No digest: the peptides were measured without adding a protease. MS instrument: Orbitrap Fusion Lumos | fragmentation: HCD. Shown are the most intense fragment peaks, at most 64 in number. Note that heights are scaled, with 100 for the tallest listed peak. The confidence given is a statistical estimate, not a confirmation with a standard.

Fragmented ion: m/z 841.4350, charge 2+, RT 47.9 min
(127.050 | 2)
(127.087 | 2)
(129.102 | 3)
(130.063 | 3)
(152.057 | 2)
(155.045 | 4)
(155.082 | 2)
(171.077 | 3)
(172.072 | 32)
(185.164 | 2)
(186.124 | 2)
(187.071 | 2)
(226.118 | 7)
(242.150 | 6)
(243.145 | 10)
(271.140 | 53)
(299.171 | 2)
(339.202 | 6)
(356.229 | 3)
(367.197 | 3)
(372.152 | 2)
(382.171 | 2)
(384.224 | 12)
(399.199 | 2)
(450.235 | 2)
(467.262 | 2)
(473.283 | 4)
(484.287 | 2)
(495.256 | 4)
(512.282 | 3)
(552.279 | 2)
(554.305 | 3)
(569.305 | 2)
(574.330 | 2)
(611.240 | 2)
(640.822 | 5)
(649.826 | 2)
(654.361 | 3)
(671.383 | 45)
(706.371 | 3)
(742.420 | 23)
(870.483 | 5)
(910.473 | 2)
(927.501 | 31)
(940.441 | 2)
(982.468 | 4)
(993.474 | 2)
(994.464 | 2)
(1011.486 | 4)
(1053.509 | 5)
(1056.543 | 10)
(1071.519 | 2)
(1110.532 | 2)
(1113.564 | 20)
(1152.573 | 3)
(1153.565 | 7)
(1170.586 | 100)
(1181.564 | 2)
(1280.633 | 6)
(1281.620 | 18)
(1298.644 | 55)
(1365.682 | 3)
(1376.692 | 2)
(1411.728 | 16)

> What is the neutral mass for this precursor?
1680.855 Da. Working: subtract the proton mass 1.00728 from the m/z, then multiply by 2.

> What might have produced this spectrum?
GNVLQGGEGQAPTRQAV (very strong)

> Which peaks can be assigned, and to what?
155.045,b2-NH3
172.072,b2
187.071,internal-GE
242.150,internal-LQ
243.145,a3
271.140,b3
299.171,y3-H2O
356.229,a4
367.197,b4-NH3
372.152,internal-QGGE
384.224,b4
473.283,y4
484.287,a5
495.256,b5-NH3
512.282,b5
552.279,b6-NH3
554.305,internal-PTRQA
569.305,b6
574.330,y5
640.822,y13-H2O(2+)
649.826,y13(2+)
654.361,y6-NH3
671.383,y6
706.371,y14(2+)
742.420,y7
870.483,y8
910.473,y9-NH3
927.501,y9
940.441,b10
993.474,b11-H2O
994.464,b11-NH3
1011.486,b11
1056.543,y10
1113.564,y11
1152.573,y12-H2O
1153.565,y12-NH3
1170.586,y12
1280.633,y13-H2O
1281.620,y13-NH3
1298.644,y13
1365.682,b14
1411.728,y14

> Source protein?
Acetyl-CoA acetyltransferase, mitochondrial (ACAT1, P24752), residues 92 to 108.

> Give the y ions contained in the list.
y4, y5, y6, y7, y8, y9, y10, y11, y12, y13 and y14.

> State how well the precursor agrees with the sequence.
Against the calculated m/z of 841.4344, the error is +0.7 ppm.

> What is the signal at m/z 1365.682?
m/z 1365.682 is labelled b14, which refers to the first 14 residues (GNVLQGGEGQAPTR), charge 1+.